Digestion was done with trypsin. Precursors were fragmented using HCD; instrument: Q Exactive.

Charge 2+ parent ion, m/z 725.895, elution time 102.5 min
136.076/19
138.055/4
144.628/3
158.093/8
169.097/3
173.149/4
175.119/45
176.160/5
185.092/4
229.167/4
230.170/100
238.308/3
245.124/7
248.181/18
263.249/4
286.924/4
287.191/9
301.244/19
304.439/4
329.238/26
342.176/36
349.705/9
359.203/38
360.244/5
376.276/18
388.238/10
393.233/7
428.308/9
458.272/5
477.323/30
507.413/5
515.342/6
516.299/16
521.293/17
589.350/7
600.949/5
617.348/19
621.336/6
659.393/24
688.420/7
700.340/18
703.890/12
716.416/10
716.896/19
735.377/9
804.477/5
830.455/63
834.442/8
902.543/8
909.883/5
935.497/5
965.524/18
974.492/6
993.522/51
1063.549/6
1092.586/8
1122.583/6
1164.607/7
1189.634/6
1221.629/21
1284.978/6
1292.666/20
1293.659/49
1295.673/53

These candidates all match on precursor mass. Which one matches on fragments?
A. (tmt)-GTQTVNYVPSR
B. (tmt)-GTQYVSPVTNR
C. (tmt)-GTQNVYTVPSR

A fits best.

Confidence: 99%
Assigned peaks: imm. Y at 136.076, y1-NH3 at 158.093, y1 at 175.119, internal PS at 185.092, cleaved tag at 230.170, y2-NH3 at 245.124, b1 at 287.191, y3-NH3 at 342.176, y3 at 359.203, a2 at 360.244, b2 at 388.238, y4 at 458.272, b3 at 516.299, a4 at 589.350, b4 at 617.348, y5 at 621.336, a5 at 688.420, b5 at 716.416, p-H2O++ at 716.896, y6 at 735.377, b6 at 830.455, y7 at 834.442, y8 at 935.497, a7 at 965.524, b7 at 993.522, y9 at 1063.549, b8 at 1092.586, y10 at 1164.607, b9 at 1189.634